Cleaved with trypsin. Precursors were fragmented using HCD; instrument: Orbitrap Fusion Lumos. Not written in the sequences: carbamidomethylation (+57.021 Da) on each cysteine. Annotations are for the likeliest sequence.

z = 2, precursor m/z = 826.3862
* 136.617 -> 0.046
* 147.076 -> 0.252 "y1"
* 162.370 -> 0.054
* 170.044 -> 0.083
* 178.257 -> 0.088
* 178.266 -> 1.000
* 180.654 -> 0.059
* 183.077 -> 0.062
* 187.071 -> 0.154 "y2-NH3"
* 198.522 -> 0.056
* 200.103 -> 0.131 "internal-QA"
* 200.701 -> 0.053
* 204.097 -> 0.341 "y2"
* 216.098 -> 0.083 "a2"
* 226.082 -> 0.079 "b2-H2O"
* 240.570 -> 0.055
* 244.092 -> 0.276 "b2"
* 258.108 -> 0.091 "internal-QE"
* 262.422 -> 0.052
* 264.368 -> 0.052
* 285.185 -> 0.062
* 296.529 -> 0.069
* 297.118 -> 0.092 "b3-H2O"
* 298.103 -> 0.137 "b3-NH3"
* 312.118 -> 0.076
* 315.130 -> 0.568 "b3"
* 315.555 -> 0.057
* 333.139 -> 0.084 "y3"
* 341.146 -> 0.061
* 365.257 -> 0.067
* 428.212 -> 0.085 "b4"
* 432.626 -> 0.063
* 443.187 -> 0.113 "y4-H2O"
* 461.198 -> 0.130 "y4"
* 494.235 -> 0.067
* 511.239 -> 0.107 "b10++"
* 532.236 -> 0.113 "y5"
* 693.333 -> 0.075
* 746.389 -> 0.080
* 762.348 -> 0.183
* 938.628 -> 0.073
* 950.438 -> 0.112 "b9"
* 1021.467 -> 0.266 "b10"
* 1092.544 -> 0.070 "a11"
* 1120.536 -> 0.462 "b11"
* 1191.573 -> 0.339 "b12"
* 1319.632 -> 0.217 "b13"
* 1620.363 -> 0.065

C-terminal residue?
That is glutamine (Q).

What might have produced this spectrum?
NEAIQAAHDAVAQEGQ
Match confidence: 99%

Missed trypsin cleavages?
Missed cleavages: none.

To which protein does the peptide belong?
Ubiquitin carboxyl-terminal hydrolase (UCHL1, A0A096MWM7, Papio anubis), residues 256 to 271.

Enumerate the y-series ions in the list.
y1, y2, y3, y4 and y5.

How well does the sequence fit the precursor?
-1.2 ppm, based on a calculated m/z of 826.3872.